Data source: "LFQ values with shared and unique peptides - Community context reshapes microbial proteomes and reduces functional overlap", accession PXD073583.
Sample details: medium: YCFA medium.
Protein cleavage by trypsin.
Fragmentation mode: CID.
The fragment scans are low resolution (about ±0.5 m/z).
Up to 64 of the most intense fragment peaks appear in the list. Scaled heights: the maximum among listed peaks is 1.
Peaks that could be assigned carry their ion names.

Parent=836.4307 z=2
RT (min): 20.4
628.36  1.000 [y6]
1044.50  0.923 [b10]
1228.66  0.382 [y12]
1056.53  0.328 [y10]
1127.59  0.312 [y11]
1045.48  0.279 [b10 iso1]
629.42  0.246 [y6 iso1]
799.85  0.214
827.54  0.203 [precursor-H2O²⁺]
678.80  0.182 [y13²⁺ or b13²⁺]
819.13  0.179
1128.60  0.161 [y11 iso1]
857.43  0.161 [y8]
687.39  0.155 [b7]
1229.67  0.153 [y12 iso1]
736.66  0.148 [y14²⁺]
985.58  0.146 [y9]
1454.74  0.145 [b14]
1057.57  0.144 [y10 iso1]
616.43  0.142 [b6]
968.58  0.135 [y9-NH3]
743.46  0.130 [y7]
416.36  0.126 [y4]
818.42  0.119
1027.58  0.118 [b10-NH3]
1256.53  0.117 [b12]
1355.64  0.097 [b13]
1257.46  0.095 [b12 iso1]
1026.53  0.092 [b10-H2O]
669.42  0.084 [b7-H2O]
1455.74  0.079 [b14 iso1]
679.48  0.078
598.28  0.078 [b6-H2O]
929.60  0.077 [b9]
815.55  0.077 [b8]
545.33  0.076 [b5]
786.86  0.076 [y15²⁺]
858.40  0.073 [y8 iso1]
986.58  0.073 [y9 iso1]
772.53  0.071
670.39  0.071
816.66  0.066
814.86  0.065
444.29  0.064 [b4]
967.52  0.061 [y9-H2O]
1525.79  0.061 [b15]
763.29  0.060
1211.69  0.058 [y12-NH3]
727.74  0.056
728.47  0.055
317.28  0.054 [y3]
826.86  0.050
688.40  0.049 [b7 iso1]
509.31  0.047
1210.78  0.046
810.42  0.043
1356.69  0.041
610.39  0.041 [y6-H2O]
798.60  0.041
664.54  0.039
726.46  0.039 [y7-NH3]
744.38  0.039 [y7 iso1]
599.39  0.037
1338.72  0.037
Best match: VTDKTAAQNDPDVVAK 99%
Mods: none
Chemical formula: C70H118N20O27
Monoisotopic mass: 1670.8475 Da
Bond coverage: 13 of 15
Protein's organism: Butyrivibrio fibrisolvens
Neutral mass: 1670.847 Da
Residues the ladder does not order: D3-K4, P11-D12